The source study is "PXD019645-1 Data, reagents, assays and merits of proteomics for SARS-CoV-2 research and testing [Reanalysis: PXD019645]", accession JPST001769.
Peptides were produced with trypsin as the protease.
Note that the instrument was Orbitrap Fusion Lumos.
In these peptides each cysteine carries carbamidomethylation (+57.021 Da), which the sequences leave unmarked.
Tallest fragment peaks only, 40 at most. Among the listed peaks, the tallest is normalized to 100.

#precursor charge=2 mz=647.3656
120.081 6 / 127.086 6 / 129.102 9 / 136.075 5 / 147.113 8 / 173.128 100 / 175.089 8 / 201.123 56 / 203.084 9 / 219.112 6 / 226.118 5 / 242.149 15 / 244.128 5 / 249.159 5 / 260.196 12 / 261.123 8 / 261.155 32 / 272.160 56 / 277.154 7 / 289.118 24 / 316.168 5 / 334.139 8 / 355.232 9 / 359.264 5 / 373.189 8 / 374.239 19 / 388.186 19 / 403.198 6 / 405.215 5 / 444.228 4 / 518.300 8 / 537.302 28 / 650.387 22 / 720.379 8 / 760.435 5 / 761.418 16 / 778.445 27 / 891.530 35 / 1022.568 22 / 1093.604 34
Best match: SLAMLQLYINK - 99%
Modifications: none
Calculated monoisotopic mass: 1292.7162 Da
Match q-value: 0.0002
Neutral mass: 1292.717 Da
Assignments: 129.102: y1-H2O+ | 136.075: immonium Y | 147.113: y1+ | 173.128: a2+ | 175.089: internal AM-CO | 201.123: b2+ | 203.084: internal AM | 242.149: internal LQ | 244.128: y2-NH3+ | 249.159: internal LY-CO | 261.155: y2+ | 272.160: b3+ | 277.154: internal LY | 316.168: internal LAM | 355.232: internal LQL | 373.189: internal MLQ | 374.239: y3+ | 403.198: b4+ | 405.215: internal QLY | 444.228: internal AMLQ | 518.300: internal LQLY | 537.302: y4+ | 650.387: y5+ | 761.418: y6-NH3+ | 778.445: y6+ | 891.530: y7+ | 1022.568: y8+ | 1093.604: y9+